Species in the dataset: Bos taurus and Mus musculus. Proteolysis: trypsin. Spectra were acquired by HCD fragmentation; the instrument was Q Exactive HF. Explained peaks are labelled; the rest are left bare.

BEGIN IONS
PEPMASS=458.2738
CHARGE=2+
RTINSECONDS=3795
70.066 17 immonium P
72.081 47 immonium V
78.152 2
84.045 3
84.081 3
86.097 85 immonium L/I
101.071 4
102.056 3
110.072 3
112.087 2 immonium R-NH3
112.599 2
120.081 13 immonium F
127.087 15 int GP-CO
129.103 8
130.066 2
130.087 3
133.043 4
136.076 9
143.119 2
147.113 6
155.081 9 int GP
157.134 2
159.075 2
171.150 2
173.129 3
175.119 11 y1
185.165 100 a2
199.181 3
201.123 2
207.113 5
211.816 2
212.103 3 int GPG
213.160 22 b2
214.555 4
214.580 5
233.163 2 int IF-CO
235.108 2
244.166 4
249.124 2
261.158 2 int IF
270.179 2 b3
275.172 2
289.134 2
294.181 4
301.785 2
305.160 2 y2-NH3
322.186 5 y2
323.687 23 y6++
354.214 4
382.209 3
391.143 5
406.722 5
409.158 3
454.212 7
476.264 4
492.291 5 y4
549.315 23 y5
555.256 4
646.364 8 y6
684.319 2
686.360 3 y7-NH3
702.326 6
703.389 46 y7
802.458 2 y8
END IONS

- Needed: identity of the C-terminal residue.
  That is arginine (R).

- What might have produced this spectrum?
  LVGPGGIFR
Reliability: firm
Runners-up: n/a

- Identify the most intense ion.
  At m/z 185.165 the ion is a2, which denotes the first 2 residues (LV), charge 1+, minus CO.